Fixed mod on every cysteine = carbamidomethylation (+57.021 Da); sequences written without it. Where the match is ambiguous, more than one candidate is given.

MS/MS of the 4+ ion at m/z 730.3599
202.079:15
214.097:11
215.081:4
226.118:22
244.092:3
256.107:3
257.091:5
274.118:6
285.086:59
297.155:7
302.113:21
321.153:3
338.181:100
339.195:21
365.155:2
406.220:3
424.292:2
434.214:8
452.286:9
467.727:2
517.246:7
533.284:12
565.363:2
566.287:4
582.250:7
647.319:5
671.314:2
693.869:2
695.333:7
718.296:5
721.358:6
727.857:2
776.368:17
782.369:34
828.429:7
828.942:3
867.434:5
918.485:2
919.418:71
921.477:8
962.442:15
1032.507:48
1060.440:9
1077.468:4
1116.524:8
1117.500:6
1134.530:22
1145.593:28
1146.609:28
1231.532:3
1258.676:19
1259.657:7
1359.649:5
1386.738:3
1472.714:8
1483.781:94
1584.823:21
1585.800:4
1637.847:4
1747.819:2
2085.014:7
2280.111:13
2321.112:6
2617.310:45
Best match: WDPAQHVNEWATPQLIIHSELDYR
Est. probability: 99%
Chemical formula: C133H192N36O39 | Precursor error: -1.5 ppm | Cleavages seen: 15 of 23 | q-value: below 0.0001 | Protein match: Dipeptidyl-peptidase V (SMACR_04565, A0A8S9A5Q7) | Taxon: Sordaria macrospora | Observed mass: 2917.410 Da
Annotation: y2 (338.181); y4 (566.287); y5 (695.333); y6 (782.369); y7 (919.418); y8 (1032.507); y9 (1145.593); y10 (1258.676); y11 (1386.738); y11(2+) (693.869); y12 (1483.781); y13 (1584.823); y14(2+) (828.429); y15(2+) (921.477); y17 (2085.014); y22 (2617.310); b2 (302.113); b9 (1077.468); y2-NH3 (321.153); y14-H2O (1637.847); b6-NH3 (718.296); b9-NH3 (1060.440); a2 (274.118); internal PQ (226.118); internal NE (244.092); internal PAQ (297.155); internal PAQH (434.214); internal PQLI (452.286); internal PAQHV (533.284); internal PAQHVN (647.319)

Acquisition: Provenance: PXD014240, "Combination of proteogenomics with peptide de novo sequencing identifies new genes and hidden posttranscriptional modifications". The specimen is from Sordaria macrospora. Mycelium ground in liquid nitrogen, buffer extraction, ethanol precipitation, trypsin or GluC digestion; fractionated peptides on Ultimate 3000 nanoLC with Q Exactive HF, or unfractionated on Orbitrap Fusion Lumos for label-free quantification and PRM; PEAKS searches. Experimental condition: strain: R19027 (wild type); genotype: wild type; genome: PRJNA391581; material: mycelium; time: 7 days; medium: BMM liquid medium; method: trypsin digestion, pH 8. Proteolysis was carried out with trypsin.